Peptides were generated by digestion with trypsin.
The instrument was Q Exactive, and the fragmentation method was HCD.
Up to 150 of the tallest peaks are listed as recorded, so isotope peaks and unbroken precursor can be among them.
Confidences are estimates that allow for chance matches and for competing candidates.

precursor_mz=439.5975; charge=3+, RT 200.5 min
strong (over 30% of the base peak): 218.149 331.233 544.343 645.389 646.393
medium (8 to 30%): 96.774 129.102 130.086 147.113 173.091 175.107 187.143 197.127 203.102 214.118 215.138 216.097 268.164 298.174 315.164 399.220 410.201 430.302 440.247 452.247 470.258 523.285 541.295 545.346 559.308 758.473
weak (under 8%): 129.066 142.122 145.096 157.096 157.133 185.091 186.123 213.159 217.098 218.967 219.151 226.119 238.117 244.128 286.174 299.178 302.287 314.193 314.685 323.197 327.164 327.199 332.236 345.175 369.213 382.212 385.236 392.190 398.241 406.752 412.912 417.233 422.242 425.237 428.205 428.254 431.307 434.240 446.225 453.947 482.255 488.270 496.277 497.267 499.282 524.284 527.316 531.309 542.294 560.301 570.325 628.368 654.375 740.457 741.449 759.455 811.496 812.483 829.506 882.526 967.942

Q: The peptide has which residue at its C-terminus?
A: K, lysine.

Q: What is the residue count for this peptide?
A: The peptide is 13 residues long.

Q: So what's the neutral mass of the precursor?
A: The value is 1315.771 Da, the product of (m/z − 1.00728) and 3.

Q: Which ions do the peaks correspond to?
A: 147.113 (y1); 218.149 (y2); 331.233 (y3); 430.302 (y4); 544.343 (y5); 645.389 (y6); 323.197 (y6(2+)); 758.473 (y7); 829.506 (y8); 203.102 (b2); 417.233 (b4); 488.270 (b5); 559.308 (b6); 129.102 (y1-18); 130.086 (y1-17); 527.316 (y5-17); 628.368 (y6-17); 314.193 (y6-18(2+)); 314.685 (y6-17(2+)); 740.457 (y7-18); 741.449 (y7-17); 811.496 (y8-18); 812.483 (y8-17); 185.091 (b2-18); 298.174 (b3-18); 399.220 (b4-18); 470.258 (b5-18); 541.295 (b6-18); 654.375 (b7-18); 175.107 (a2); 531.309 (a6); 145.096 (int TA-28); 173.091 (int TA); 186.123 (int NV-28); 187.143 (int TL-28); 197.127 (int TL-18); 213.159 (int VL); 214.118 (int NV); 215.138 (int TL); 216.097 (int TN); 226.119 (int TAA-18); 244.128 (int TAA); 268.164 (int LTA-18); 286.174 (int LTA); 315.164 (int TNV); 327.199 (int NVL); 398.241 (int NVLA); 217.098 (int TN iso1); 219.151 (y2 iso1); 299.178 (b3-18 iso1); 332.236 (y3 iso1); 431.307 (y4 iso1); 542.294 (b6-18 iso1); 545.346 (y5 iso1); 646.393 (y6 iso1)

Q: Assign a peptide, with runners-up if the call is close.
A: TTLTAAITNVLAK (confidence 99%)

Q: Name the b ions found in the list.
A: b2, b4, b5 and b6.

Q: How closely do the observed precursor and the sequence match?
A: The m/z should be 439.5976 in theory, so the error is -0.3 ppm.

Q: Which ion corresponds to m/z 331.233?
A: Ion: y3. m/z: 331.233. Corresponds to the last 3 residues (LAK), charge 1+.